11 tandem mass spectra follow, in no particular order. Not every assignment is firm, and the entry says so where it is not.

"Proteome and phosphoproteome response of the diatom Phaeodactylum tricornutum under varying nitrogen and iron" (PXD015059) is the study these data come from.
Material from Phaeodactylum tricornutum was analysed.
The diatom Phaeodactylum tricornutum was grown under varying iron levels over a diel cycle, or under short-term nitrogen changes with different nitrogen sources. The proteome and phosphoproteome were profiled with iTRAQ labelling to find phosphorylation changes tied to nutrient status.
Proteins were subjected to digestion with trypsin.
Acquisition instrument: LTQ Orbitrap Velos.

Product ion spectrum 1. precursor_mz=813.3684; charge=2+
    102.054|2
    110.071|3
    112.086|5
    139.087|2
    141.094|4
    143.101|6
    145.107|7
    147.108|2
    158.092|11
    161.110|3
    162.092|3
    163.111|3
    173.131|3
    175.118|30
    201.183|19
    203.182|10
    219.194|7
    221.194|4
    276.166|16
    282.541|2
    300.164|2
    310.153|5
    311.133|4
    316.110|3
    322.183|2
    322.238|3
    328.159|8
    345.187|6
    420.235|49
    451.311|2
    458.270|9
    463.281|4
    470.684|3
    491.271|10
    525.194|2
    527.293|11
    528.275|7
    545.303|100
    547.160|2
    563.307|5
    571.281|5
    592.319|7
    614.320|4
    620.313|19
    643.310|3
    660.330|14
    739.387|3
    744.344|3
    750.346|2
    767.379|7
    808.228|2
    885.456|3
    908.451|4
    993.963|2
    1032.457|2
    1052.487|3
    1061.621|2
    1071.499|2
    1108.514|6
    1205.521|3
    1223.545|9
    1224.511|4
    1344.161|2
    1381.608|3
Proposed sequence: [+304.2054]-DAEFTDSLS[+79.9663]TR
Estimated probability: 90%
Calculated monoisotopic mass: 1624.7289 Da
Backbone bonds with an ion: 6 of 10
Protein: Fungal lipase-type domain-containing protein (PHATR_43856, B5Y4J7)
Position in protein: 337-347
Taxon: Phaeodactylum tricornutum
Marked peaks: 102.05 is immonium E | 112.09 is immonium R-NH3 | 158.09 is y1-NH3 | 175.12 is y1 | 276.17 is y2 | 345.19 is y3-H3PO4 | 420.24 is b1 | 458.27 is y4-H3PO4 | 463.28 is a2 | 491.27 is b2 | 545.30 is y5-H3PO4 | 592.32 is a3 | 620.31 is b3 | 660.33 is y6-H3PO4 | 739.39 is a4 | 767.38 is b4 | 1108.51 is y10-H3PO4

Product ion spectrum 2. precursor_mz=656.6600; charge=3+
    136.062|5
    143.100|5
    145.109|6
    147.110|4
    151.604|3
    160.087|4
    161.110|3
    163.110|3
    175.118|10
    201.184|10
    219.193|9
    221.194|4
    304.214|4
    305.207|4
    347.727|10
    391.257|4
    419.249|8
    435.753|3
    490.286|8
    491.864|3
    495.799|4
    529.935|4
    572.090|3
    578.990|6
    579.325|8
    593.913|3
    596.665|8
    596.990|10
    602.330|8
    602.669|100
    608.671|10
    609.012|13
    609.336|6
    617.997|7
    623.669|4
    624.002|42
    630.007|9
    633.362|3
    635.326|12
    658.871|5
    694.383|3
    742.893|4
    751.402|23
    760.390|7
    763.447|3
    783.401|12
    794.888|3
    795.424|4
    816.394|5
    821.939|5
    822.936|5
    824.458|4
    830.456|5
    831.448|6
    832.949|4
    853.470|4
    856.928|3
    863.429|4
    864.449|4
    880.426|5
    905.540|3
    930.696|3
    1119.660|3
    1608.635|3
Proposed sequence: [+304.2054]-NAM[+15.9949]NEINS[+79.9663]SK[+304.2054]R
Estimated probability: 75%
Next best: [+304.2054]-NAM[+15.9949]NEINSS[+79.9663]K[+304.2054]R - 10%
Positional isomers that this scan does not fully resolve.
Protein: Uncharacterized protein (PTTT1_LOCUS53804, A0A8J9U042)
Position in protein: 4-14
Taxon: Phaeodactylum tricornutum
Marked peaks for the first candidate: 175.12 is y1 | 304.21 is y2++ | 347.73 is y3++ | 391.26 is a1 | 419.25 is b1 | 490.29 is b2 | 495.80 is y6-H3PO4++ | 609.34 is a3 | 624.00 is precursor-H3PO4+++ | 635.33 is precursor-CH4SO+++ | 880.43 is b5 | 1119.66 is y7-H3PO4

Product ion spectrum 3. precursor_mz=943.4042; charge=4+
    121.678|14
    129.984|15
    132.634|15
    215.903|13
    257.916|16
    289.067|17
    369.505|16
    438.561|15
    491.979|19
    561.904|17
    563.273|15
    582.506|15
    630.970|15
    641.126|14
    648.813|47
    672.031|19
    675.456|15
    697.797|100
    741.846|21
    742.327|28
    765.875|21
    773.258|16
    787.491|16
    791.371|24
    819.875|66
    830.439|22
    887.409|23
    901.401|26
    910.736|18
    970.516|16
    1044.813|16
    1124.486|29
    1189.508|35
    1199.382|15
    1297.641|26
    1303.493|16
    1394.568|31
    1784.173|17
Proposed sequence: [+304.2054]-M[+15.9949]FTIHDMGDNVGYTSEEEPGNES[+79.9663]PSELTAGR
Estimated probability: 45%
Next best: [+304.2054]-MFTIHDM[+15.9949]GDNVGYTSEEEPGNES[+79.9663]PSELTAGR - 10%
Positional isomers that this scan does not fully resolve.
Marked peaks for the first candidate: 648.81 is y13-H3PO4++ | 697.80 is y13++ | 741.85 is b10++ | 791.37 is b11++ | 819.88 is b12++ | 830.44 is y8 | 901.40 is b13++ | 1124.49 is b17++ | 1394.57 is y13

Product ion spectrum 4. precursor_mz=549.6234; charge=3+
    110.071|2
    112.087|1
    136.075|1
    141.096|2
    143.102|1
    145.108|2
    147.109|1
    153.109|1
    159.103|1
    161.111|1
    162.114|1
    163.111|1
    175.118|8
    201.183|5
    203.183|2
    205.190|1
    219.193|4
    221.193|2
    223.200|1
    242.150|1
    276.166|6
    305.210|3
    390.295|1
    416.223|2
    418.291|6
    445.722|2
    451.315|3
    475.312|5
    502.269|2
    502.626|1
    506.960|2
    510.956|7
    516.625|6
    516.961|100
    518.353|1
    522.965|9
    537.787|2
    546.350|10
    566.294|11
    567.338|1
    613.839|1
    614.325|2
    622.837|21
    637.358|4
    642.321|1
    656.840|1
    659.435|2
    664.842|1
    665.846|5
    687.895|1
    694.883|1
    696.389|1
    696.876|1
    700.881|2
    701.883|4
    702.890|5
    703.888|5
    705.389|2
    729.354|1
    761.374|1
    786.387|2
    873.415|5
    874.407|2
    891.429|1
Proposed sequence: [+304.2054]-LGALSGSSRAS[+79.9663]TR
Estimated probability: 75%
Next best: [+304.2054]-LGALSGSS[+79.9663]RASTR - 10%; [+304.2054]-LGALS[+79.9663]GSSRASTR - 5%; [+304.2054]-LGALSGS[+79.9663]SRASTR - 5%
Positional isomers that this scan does not fully resolve.
Protein: Uncharacterized protein (PHATRDRAFT_47860, B7G560)
Position in protein: 105-117
Taxon: Phaeodactylum tricornutum
Marked peaks for the first candidate: 112.09 is immonium R-NH3 | 175.12 is y1 | 242.15 is internal GAL | 276.17 is y2 | 305.21 is whole tag | 390.30 is a1 | 416.22 is y4-H3PO4 | 418.29 is b1 | 445.72 is y9-H3PO4++ | 475.31 is b2 | 502.27 is y10-H3PO4++ | 516.96 is precursor-H3PO4+++ | 518.35 is a3 | 537.79 is y11-H3PO4++ | 546.35 is b3 | 566.29 is y12-H3PO4++ | 567.34 is b9++ | 637.36 is b11-H3PO4++ | 659.44 is b4 | 687.90 is b12-H3PO4++

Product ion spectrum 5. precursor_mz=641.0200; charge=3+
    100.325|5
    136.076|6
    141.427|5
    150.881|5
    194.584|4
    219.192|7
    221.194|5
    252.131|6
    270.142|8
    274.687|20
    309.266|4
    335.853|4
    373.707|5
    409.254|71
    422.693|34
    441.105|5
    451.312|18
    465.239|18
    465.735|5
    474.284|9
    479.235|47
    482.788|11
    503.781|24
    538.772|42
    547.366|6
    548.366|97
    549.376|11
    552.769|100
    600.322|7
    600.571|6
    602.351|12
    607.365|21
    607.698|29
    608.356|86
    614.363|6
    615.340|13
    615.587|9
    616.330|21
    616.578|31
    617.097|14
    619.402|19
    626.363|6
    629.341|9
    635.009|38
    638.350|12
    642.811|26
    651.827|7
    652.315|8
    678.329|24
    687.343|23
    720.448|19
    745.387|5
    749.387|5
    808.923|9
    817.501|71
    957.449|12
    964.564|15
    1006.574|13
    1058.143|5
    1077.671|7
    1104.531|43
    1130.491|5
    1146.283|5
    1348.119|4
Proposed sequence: [+304.2054]-RTS[+79.9663]DIFPTAPK[+304.2054]
Estimated probability: 80%
Next best: [+304.2054]-RT[+79.9663]SDIFPTAPK[+304.2054] - 20%
Positional isomers that this scan does not fully resolve.
Protein: Uncharacterized protein (PHATRDRAFT_42650, B7FP22)
Position in protein: 116-126
Taxon: Phaeodactylum tricornutum
Marked peaks for the first candidate: 252.13 is internal PTA-H2O | 270.14 is internal PTA | 274.69 is y2++ | 373.71 is b4-H3PO4++ | 409.25 is y5++ | 422.69 is b4++ | 451.31 is y1 | 479.24 is b5++ | 482.79 is y6++ | 503.78 is b6-H3PO4++ | 548.37 is y2 | 552.77 is b6++ | 608.36 is precursor-H3PO4+++ | 619.40 is y3 | 635.01 is precursor-H2O+++ | 638.35 is b9-H3PO4++ | 642.81 is b8-H2O++ | 678.33 is b9-H2O++ | 687.34 is b9++ | 720.45 is y4 | 817.50 is y5 | 964.56 is y6 | 1104.53 is b6

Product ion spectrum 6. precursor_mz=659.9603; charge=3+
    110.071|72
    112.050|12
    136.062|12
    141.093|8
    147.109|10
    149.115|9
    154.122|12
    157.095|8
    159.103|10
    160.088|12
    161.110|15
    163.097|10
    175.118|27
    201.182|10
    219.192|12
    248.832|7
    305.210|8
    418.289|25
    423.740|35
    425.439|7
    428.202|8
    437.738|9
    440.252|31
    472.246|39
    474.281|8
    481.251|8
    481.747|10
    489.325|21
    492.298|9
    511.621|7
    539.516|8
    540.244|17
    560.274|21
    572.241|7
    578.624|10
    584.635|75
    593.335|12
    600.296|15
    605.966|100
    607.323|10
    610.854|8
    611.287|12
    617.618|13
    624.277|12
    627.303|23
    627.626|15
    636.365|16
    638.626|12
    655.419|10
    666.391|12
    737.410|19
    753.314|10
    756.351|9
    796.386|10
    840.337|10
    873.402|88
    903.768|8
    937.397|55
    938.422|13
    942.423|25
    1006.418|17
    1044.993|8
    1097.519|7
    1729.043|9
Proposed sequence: [+304.2054]-LAM[+15.9949]THS[+79.9663]PSEGSM[+15.9949]ASR
Estimated probability: 99%
Calculated monoisotopic mass: 1976.8640 Da
Backbone bonds with an ion: 10 of 14
Marked peaks: 110.07 is immonium H | 175.12 is y1 | 305.21 is whole tag | 418.29 is b1 | 437.74 is b5++ | 472.25 is b6-H3PO4++ | 489.33 is b2 | 560.27 is y6-CH4SO | 572.24 is y11-H3PO4++ | 624.28 is y6 | 627.30 is precursor-H3PO4+++ | 636.37 is b3 | 638.63 is precursor-CH4SO+++ | 737.41 is b4 | 753.31 is y7 | 840.34 is y8 | 873.40 is y9-CH4SO | 937.40 is y9 | 1006.42 is y10-H3PO4

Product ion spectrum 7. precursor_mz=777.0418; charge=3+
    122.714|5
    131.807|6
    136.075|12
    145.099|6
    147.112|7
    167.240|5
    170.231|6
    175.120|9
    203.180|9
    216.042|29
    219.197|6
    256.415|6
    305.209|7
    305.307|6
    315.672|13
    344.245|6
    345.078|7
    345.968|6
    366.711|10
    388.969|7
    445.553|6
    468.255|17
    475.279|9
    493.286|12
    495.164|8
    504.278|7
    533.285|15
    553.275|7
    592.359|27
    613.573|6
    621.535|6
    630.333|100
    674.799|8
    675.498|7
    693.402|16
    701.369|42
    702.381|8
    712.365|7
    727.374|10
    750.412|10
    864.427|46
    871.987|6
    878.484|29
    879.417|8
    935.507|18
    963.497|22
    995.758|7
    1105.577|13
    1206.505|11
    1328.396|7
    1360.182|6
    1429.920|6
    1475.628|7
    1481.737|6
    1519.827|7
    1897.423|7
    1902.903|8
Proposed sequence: [+304.2054]-STVTGQGS[+79.9663]TYVYAPGPGFR
Estimated probability: 55%
Next best: [+304.2054]-STVTGQGST[+79.9663]YVYAPGPGFR - 30%; [+304.2054]-STVTGQGSTY[+79.9663]VYAPGPGFR - 10%
Positional isomers that this scan does not fully resolve.
Protein: Uncharacterized protein (PHATRDRAFT_47573, B7G451)
Position in protein: 260-278
Taxon: Phaeodactylum tricornutum
Marked peaks for the first candidate: 136.08 is immonium Y | 175.12 is y1 | 305.21 is whole tag | 315.67 is y6++ | 475.28 is b2-H2O | 493.29 is b2 | 533.29 is y5 | 592.36 is b3 | 630.33 is y6 | 693.40 is b4 | 701.37 is y7 | 864.43 is y8 | 878.48 is b6 | 935.51 is b7 | 963.50 is y9 | 1105.58 is b9-H3PO4 | 1481.74 is y14-H3PO4

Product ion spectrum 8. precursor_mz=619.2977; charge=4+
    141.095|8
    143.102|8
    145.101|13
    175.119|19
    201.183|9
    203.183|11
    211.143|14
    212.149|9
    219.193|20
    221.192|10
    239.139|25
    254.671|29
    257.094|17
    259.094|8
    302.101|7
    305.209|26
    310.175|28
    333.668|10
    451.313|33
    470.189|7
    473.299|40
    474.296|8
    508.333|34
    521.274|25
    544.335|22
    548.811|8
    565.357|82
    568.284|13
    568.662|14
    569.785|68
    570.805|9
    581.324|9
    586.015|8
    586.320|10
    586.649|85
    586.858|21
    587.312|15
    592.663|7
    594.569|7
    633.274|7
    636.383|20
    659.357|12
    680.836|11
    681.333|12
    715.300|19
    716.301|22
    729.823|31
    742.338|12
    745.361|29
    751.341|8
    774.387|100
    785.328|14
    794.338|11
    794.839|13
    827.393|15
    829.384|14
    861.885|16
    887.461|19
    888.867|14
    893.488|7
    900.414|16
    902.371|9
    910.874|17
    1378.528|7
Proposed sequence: [+304.2054]-PAADDLEDTNHS[+79.9663]TSAGGK[+304.2054]
Estimated probability: 45%
Next best: [+304.2054]-PAADDLEDTNHSTS[+79.9663]AGGK[+304.2054] - 30%; [+304.2054]-PAADDLEDTNHST[+79.9663]SAGGK[+304.2054] - 20%
Positional isomers that this scan does not fully resolve.
Protein: ABC transmembrane type-1 domain-containing protein (PTTT1_LOCUS41028, A0A8J9TUR2)
Position in protein: 2-19
Taxon: Phaeodactylum tricornutum
Marked peaks for the first candidate: 254.67 is y2++ | 305.21 is whole tag | 451.31 is y1 | 473.30 is b2 | 508.33 is y2 | 544.34 is b3 | 565.36 is y3 | 636.38 is y4 | 659.36 is b4 | 680.84 is y11-H3PO4++ | 681.33 is y11-H3PO4++ M+1 | 729.82 is y11++ | 742.34 is b11++ | 745.36 is y12-H3PO4++ | 774.39 is b5 | 785.33 is y12-H2O++ | 794.34 is y12++ | 794.84 is y12++ M+1 | 827.39 is b13-H3PO4++ | 887.46 is b6 | 893.49 is y7-H3PO4 | 910.87 is b14-H2O++

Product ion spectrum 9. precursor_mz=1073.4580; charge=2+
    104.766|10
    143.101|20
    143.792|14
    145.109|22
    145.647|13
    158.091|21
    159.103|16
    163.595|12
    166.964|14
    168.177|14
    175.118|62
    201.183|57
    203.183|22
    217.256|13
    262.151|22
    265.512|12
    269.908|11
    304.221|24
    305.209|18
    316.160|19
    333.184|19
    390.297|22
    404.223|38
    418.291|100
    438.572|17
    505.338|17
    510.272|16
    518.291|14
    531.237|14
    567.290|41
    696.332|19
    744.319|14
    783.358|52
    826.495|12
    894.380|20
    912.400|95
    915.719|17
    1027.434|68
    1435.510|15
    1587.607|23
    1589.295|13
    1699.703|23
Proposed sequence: [+304.2054]-LSS[+79.9663]GSTSDDESEYAASR
Estimated probability: 35%
Next best: [+304.2054]-LSSGS[+79.9663]TSDDESEYAASR - 30%; [+304.2054]-LSSGSTS[+79.9663]DDESEYAASR - 10%; [+304.2054]-LS[+79.9663]SGSTSDDESEYAASR - 10%
Positional isomers that this scan does not fully resolve.
Protein: Uncharacterized protein (UNC18, B7FYE7)
Position in protein: 457-473
Taxon: Phaeodactylum tricornutum
Marked peaks for the first candidate: 158.09 is y1-NH3 | 175.12 is y1 | 262.15 is y2 | 305.21 is whole tag | 316.16 is y3-NH3 | 333.18 is y3 | 390.30 is a1 | 404.22 is y4 | 418.29 is b1 | 505.34 is b2 | 567.29 is y5 | 696.33 is y6 | 783.36 is y7 | 894.38 is y8-H2O | 912.40 is y8 | 1027.43 is y9

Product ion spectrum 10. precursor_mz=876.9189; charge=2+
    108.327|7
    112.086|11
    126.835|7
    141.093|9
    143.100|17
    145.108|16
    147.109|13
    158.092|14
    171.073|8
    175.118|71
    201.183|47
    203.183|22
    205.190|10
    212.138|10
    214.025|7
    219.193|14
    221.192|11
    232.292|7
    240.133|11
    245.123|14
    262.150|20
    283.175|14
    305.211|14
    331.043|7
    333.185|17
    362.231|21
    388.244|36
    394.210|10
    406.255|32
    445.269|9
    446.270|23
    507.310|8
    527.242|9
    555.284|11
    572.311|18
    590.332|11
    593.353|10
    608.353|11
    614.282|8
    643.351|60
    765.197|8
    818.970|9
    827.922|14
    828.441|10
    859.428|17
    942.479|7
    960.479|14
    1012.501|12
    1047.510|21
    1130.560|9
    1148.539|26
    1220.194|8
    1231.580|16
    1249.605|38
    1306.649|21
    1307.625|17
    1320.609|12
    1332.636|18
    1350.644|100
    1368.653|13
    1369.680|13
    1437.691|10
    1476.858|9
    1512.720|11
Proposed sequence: [+304.2054]-TTTSTSEAGS[+79.9663]LASR
Estimated probability: 99%
Calculated monoisotopic mass: 1751.8245 Da
Backbone bonds with an ion: 8 of 13
Protein: Uncharacterized protein (PHATRDRAFT_48485, B7G7B1)
Position in protein: 77-90
Taxon: Phaeodactylum tricornutum
Marked peaks: 112.09 is immonium R-NH3 | 158.09 is y1-NH3 | 175.12 is y1 | 245.12 is y2-NH3 | 262.15 is y2 | 305.21 is whole tag | 333.19 is y3 | 406.26 is b1 | 446.27 is y4 | 507.31 is b2 | 572.31 is y6-H3PO4 | 590.33 is b3-H2O | 608.35 is b3 | 643.35 is y7-H3PO4 | 827.92 is precursor-H3PO4++ | 859.43 is y9-H3PO4 | 960.48 is y10-H3PO4 | 1012.50 is b7 | 1047.51 is y11-H3PO4 | 1148.54 is y12-H3PO4 | 1249.61 is y13-H3PO4

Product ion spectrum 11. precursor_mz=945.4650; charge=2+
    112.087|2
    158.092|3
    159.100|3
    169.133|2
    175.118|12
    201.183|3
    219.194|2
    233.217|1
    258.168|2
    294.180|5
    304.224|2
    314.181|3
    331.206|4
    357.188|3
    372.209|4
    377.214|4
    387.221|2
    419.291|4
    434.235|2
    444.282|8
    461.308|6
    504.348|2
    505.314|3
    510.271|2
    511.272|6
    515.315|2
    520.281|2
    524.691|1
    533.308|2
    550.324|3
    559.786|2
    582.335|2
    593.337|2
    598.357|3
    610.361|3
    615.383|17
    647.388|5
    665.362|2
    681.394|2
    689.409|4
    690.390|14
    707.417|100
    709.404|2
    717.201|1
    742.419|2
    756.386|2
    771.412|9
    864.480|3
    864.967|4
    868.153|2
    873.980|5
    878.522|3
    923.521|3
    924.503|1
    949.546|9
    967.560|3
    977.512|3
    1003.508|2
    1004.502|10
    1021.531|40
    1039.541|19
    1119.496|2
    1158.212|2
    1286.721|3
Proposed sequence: [+304.2054]-RAT[+79.9663]GSFDPPVM[+15.9949]GVR
Estimated probability: 65%
Next best: [+304.2054]-RATGS[+79.9663]FDPPVM[+15.9949]GVR - 25%
Positional isomers that this scan does not fully resolve.
Protein: ubiquitinyl hydrolase 1 (PHATRDRAFT_42571, B7FNS9)
Position in protein: 323-336
Taxon: Phaeodactylum tricornutum
Marked peaks for the first candidate: 112.09 is immonium R-NH3 | 158.09 is y1-NH3 | 175.12 is y1 | 294.18 is internal PPV | 314.18 is y3-NH3 | 331.21 is y3 | 461.31 is b1 | 504.35 is a2 | 511.27 is b7-H3PO4++ | 515.32 is b2-NH3 | 559.79 is b8-H3PO4++ | 610.36 is y6-CH4SO | 615.38 is b3-H3PO4 | 707.42 is y7-CH4SO | 771.41 is y7 | 1021.53 is b7-H3PO4 | 1119.50 is b7